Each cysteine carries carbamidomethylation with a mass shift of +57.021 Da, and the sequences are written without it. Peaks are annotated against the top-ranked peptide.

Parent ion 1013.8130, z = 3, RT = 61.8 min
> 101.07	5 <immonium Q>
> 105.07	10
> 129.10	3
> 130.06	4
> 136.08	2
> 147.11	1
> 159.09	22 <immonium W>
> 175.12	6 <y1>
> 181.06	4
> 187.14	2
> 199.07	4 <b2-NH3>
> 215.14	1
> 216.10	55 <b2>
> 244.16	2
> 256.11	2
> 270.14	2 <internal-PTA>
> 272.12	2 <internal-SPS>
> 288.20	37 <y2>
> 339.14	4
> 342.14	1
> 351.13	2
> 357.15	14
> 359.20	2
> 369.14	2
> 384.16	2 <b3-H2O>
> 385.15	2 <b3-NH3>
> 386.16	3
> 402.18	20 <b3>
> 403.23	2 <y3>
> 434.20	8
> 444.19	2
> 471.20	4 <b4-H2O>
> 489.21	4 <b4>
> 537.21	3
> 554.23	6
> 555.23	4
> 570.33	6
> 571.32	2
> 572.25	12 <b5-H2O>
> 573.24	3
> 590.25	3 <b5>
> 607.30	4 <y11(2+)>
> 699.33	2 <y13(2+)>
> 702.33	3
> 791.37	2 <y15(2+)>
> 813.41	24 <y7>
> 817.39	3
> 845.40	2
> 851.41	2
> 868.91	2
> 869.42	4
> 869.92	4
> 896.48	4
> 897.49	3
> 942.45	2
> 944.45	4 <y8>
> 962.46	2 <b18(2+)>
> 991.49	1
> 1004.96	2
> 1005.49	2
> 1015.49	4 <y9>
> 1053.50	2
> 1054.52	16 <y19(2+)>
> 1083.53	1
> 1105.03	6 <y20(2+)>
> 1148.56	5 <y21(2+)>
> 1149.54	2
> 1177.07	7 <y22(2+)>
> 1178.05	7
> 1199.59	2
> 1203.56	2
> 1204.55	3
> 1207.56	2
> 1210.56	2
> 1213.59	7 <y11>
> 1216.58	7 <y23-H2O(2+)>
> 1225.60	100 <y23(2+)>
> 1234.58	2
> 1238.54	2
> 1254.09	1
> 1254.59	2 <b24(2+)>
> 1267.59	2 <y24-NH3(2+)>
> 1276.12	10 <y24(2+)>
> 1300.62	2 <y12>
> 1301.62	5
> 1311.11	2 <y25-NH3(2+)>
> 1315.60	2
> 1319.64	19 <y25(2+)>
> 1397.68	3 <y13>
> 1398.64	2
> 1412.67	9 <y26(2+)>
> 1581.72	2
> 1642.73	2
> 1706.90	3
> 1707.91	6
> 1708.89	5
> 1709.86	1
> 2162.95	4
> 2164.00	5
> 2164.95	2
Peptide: SQWSTPGSTPSRWPSPSPTAMPSPEDLR
ID confidence: 99%
Molecular formula: C132H199N37O44S; Bond coverage: 20 of 27; Precursor neutral mass: 3038.417 Da; Stretches of unproven order: S1-Q2, P10-W13, P14-S15, P22-P24

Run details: Biological source: Homo sapiens. Conditions of this sample: material: ejaculated spermatozoa. The fragments were produced by HCD.